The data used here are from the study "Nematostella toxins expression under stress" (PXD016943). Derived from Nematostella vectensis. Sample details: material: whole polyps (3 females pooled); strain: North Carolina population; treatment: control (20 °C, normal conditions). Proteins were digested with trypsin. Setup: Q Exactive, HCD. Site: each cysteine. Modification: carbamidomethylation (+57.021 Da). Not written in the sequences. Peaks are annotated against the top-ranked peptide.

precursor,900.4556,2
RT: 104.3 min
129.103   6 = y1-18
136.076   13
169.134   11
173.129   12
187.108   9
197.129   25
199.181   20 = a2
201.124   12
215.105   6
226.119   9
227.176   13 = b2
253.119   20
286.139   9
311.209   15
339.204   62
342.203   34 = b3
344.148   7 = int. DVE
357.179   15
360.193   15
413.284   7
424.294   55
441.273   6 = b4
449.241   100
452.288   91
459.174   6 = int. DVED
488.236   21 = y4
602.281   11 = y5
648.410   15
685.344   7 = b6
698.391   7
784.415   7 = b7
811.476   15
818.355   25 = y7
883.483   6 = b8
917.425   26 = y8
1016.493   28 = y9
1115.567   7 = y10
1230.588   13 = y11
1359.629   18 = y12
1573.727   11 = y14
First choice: LLDVEDVVVSENPDEK
Certainty: 99%
Alternatives: none close
Monoisotopic mass: 1798.8836 Da | Matched intensity: 34% | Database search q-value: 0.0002 | Source protein: Calponin-homology (CH) domain-containing protein (NEMVEDRAFT_v1g211305, A7SF38) | Position in protein: 233-248 | Taxon: Nematostella vectensis | Measured neutral mass: 1798.897 Da | Order taken from the database: S10-E11, P13-K16